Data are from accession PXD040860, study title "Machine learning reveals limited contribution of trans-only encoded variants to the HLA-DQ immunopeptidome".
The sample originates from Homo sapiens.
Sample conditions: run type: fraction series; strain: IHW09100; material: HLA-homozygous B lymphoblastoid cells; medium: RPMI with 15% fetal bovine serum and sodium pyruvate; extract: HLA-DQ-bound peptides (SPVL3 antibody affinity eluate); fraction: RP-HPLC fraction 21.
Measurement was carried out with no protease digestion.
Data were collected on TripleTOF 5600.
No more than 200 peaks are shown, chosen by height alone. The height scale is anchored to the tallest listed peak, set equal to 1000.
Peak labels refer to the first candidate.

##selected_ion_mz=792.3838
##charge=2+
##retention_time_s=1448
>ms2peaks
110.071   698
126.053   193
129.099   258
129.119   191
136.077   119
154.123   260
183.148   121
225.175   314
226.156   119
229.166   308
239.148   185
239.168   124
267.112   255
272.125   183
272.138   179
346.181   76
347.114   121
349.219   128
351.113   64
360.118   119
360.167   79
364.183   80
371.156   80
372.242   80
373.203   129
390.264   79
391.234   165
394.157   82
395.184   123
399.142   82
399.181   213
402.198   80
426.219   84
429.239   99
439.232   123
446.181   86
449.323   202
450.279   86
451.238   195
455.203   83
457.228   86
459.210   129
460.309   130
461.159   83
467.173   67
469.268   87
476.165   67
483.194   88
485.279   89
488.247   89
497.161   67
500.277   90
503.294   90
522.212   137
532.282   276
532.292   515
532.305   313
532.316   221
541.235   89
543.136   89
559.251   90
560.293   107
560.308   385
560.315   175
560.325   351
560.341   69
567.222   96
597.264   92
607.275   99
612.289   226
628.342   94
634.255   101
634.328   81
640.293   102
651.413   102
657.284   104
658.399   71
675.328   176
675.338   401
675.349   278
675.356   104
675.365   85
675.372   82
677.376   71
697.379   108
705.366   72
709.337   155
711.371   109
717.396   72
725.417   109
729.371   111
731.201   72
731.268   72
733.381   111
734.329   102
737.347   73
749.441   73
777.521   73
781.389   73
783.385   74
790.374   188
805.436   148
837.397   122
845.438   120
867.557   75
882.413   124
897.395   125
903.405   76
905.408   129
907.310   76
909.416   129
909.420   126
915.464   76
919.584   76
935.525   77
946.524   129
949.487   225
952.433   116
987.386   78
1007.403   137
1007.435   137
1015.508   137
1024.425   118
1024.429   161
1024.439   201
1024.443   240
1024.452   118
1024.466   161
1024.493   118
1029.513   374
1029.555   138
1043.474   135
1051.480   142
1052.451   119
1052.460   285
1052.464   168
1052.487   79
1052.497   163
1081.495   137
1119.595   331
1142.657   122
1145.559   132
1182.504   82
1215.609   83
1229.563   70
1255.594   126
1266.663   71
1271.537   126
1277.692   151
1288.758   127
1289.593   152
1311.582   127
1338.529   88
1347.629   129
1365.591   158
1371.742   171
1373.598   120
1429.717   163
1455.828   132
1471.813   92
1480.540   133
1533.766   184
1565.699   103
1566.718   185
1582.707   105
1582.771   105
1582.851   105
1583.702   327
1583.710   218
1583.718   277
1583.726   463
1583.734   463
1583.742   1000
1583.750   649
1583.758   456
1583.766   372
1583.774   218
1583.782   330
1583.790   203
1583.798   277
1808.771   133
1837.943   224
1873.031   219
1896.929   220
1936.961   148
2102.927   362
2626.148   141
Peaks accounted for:
- a1, 129.119
- y2-NH3, 272.138
- b7²⁺, 455.203
- y4-H2O, 485.279
- y4, 503.294
- b4, 532.292
- b9²⁺, 541.235
- y5, 560.315
- y6, 675.338
- precursor-H2O²⁺, 783.385
- y7, 790.374
- y8, 905.408
- b7, 909.416
- b8-NH3, 1007.403
- b8, 1024.439
- y9, 1052.464
- b9, 1081.495
- b10, 1182.504
- precursor, 1583.758
Proposed sequence: RIFDFDDDGTLNR (0.90)
Formula: C68H102N20O24 | Calculated mass: 1582.7376 Da | Protein: Calcium and integrin-binding protein 1 (CIB1, Q99828) | Observed mass: 1582.753 Da | Order not shown by the fragments: R1-D4, L11-R13